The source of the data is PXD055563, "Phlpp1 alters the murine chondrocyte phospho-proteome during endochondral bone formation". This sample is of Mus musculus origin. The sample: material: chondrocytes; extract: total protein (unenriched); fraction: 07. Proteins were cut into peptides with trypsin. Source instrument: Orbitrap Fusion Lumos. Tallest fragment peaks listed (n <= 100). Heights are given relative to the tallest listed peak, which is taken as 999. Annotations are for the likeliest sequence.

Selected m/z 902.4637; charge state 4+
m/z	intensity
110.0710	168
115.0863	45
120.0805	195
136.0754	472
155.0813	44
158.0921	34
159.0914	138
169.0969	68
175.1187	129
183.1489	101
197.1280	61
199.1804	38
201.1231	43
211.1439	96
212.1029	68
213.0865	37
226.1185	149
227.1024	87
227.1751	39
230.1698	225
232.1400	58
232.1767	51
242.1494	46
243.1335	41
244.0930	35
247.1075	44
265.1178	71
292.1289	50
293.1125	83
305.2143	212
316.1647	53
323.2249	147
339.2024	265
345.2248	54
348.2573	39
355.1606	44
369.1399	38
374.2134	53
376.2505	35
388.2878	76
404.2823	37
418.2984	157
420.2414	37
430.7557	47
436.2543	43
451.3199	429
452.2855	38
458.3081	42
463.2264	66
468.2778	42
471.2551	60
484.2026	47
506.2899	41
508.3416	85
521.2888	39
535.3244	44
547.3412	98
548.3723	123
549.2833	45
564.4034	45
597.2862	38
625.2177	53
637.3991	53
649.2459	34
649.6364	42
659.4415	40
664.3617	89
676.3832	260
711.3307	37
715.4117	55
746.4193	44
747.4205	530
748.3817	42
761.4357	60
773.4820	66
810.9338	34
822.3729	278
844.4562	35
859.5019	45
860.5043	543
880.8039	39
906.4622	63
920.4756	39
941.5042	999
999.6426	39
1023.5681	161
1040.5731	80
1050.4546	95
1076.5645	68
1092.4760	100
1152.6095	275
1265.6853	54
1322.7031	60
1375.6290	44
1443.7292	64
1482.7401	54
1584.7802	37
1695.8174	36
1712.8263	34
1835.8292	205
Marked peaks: 175.12 (y1 +R) | 232.14 (y2 +G) | 345.22 (y3 +L) | 458.31 (y4 +L) | 715.41 (y6 +QE) | 844.46 (y7 +E) | 941.50 (y8 +P) | 471.26 (y8++) | 1040.57 (y9 +V) | 1265.69 (y11 +PQ) | 1322.70 (y12 +G) | 1482.74 (y13 +C(+57.02)) | 1712.83 (y15 +ET) | 418.30 (b1 +(+304.21)-L) | 547.34 (b2 +E) | 676.38 (b3 +E) | 747.42 (b4 +A) | 860.50 (b5 +L) | 1023.57 (b6 +Y) | 1152.61 (b7 +E) | 1443.73 (b9 +YQ) | 158.09 (y1-NH3) | 155.08 (GP internal) | 183.15 (PL-CO internal) | 197.13 (VP internal) | 199.18 (LL-CO internal) | 211.14 (PL internal) | 226.12 (QP internal) | 227.10 (PE internal) | 227.18 (LL internal) | 242.15 (LQ internal) | 243.13 (IE internal) | 265.12 (YE-CO internal) | 292.13 (YQ internal) | 293.11 (YE internal) | 339.20 (QPL internal) | 355.16 (PEQ internal) | 452.29 (PLQI internal) | 484.20 (PEQE internal) | 597.29 (PEQEL internal) | 136.08 (immonium Y) | 305.21 (whole tag)
Peptide: (+304.21)-LEEALYEYQPLQIETC(+57.02)GPQVPEQELLGR (secure, 99%)
Modified residues: a TMTpro tag on the N-terminus and carbamidomethylation on C16
Formula: C154[13C]7H253N37[15N]2O52S
Theoretical neutral mass: 3605.8248 Da
Explained intensity: 57%
Backbone bonds with an ion: 20 of 27
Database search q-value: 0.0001
Protein match: CDK-activating kinase assembly factor MAT1 (Mnat1, P51949)
Measured neutral mass: 3605.826 Da
Order taken from the database: Y8-Q9, P10-I13, E14-T15, P18-Q19, Q23-E24